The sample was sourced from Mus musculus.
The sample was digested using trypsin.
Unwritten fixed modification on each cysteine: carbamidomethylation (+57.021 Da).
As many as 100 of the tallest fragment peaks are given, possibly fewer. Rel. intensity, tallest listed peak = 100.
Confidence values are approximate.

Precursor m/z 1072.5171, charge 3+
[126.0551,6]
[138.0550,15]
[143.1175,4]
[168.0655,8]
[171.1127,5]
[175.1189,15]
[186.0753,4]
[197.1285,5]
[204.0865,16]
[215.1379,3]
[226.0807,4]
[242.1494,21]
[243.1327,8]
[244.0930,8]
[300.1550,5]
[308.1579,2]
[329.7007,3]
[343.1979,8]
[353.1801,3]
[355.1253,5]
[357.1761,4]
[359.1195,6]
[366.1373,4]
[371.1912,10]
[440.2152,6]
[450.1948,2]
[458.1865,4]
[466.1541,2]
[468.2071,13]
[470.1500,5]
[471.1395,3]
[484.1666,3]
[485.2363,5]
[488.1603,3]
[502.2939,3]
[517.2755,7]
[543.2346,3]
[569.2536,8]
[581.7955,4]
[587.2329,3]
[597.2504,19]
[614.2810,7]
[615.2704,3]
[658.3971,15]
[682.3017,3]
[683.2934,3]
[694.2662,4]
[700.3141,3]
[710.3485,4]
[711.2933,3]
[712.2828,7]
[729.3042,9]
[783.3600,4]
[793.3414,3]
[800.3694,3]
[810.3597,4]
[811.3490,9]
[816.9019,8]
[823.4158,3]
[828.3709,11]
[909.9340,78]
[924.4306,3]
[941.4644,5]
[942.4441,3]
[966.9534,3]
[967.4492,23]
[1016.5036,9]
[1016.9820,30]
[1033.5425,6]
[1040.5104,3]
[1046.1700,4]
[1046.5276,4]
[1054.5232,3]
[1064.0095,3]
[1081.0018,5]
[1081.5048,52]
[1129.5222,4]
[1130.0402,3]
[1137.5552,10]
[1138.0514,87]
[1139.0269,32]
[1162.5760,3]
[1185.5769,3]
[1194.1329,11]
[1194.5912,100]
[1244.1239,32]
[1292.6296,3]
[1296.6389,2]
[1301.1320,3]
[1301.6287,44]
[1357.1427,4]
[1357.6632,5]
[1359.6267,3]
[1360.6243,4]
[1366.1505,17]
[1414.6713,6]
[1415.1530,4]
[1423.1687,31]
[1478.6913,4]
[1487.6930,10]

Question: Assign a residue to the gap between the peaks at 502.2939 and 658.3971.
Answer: Here the gap is 156.1032, a match for arginine (R) with its residue mass of 156.1011.

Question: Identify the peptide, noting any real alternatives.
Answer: AGLENEDVIIEVN[+0.9840]GENVQEEPYDRVVER
Estimated confidence: 0.99
Close rivals: n/a

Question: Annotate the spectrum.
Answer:
175.1189,y1 +R
502.2939,y4 +VVE
658.3971,y5 +R
329.7007,y5++
1033.5425,y8 +PYD
517.2755,y8++
1162.5760,y9 +E
581.7955,y9++
710.3485,y11++ +QE
816.9019,y13++ +NV
909.9340,y15++ +GE
967.4492,y16++ +N[+0.9840]
1016.9820,y17++ +V
1081.5048,y18++ +E
1138.0514,y19++ +I
1194.5912,y20++ +I
1244.1239,y21++ +V
1301.6287,y22++ +D
1366.1505,y23++ +E
1423.1687,y24++ +N
1487.6930,y25++ +E
242.1494,b3 +AGL
371.1912,b4 +E
485.2363,b5 +N
614.2810,b6 +E
729.3042,b7 +D
828.3709,b8 +V
941.4644,b9 +I
1054.5232,b10 +I
1016.5036,y8-NH3
1129.5222,y19-NH3++
1185.5769,y20-H2O++
1292.6296,y22-H2O++
1357.1427,y23-H2O++
1357.6632,y23-NH3++
1414.6713,y24-NH3++
1478.6913,y25-H2O++
353.1801,b4-H2O
468.2071,b5-NH3
597.2504,b6-NH3
711.2933,b7-H2O
712.2828,b7-NH3
810.3597,b8-H2O
811.3490,b8-NH3
924.4306,b9-NH3
343.1979,a4
143.1175,internal GL-CO
171.1127,internal GL
215.1379,internal LE-CO
226.0807,internal EN-H2O
243.1327,internal LE
244.0930,internal EN
300.1550,internal GLE
357.1761,internal LEN
359.1195,internal NED
458.1865,internal NEDV
488.1603,internal ENED

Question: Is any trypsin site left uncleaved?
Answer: The missed-cleavage count is 1, with no cut after R24.

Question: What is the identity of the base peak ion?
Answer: You are looking at y20++ at m/z 1194.5912, which corresponds to the last 20 residues (IIEVNGENVQEEPYDRVVER), charge 2+.